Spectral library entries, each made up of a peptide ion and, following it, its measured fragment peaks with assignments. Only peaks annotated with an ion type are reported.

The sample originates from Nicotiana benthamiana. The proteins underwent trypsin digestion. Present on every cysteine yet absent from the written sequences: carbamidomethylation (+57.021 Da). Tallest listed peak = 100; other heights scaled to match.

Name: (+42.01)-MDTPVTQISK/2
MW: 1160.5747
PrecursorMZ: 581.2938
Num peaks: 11
234.1410 10 y(2)
362.1360 9 a(3)
386.7370 12 y(7)++
426.2320 13 PVTQ internal
475.2830 12 y(4)
487.1910 7 b(4)
539.3180 11 PVTQI internal
576.3310 78 y(5)
772.4620 100 y(7)
873.5010 8 y(8)
970.5040 5 y(9)-H2O
Reliability: high

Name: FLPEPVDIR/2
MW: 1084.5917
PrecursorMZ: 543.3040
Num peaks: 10
261.1610 2 b(2)
288.1990 3 y(2)
300.1820 5 y(5)++
403.2270 3 y(3)
502.2890 3 y(4)
538.2480 4 PEPVD internal
599.3510 32 y(5)
728.3940 3 y(6)
808.4240 3 y(7)-NH3
825.4493 100 y(7)
Reliability: high

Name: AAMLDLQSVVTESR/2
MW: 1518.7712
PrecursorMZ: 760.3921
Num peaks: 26
359.2100 4 a(4)
360.1610 18 MLD internal
369.1970 3 b(4)-H2O
387.1990 6 b(4)
391.1910 4 y(3)
417.1950 3 VTES internal
473.2400 4 MLDL internal
492.2400 35 y(4)
502.2320 14 b(5)
587.3190 3 a(6)
591.3100 25 y(5)
597.2980 9 b(6)-H2O
615.3170 23 b(6)
623.8340 4 y(11)++
624.3330 4 y(11)++ 13C
690.3770 14 y(6)
725.3560 4 b(7)-H2O
743.3830 17 b(7)
751.8790 6 parent-NH3++
777.4060 100 y(7)
830.4000 2 b(8)
905.4650 57 y(8)
1018.5540 19 y(9)
1116.5540 2 y(10)-NH3
1133.5750 37 y(10)
1246.6820 8 y(11)
Reliability: high

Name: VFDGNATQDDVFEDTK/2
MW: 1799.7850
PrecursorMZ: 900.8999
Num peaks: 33
248.1570 5 y(2)
362.1700 11 b(3)
363.1850 16 y(3)
419.1900 7 b(4)
474.2190 11 y(4)-H2O
492.2310 22 y(4)
516.2110 17 b(5)-NH3
533.2290 18 b(5)
586.2590 6 b(6)-H2O
599.2710 14 y(10)++
604.2770 38 b(6)
625.7770 7 y(11)-H2O++
639.2990 30 y(5)
682.7930 10 y(12)-H2O++
688.2930 19 b(7)-NH3
720.3080 11 y(13)++
738.3630 34 y(6)
777.8370 21 y(14)++
833.3680 10 b(8)
851.3610 21 y(15)++
853.3920 18 y(7)
891.8870 15 parent-H2O++
968.4190 58 y(8)
1063.4380 5 b(10)
1079.4590 11 y(9)-NH3
1096.4821 23 y(9)
1180.5110 5 y(10)-NH3
1197.5400 43 y(10)
1268.5710 24 y(11)
1439.6130 8 y(13)
1536.6390 23 b(14)-NH3
1554.6520 17 y(14)
1800.7880 100 parent
Reliability: high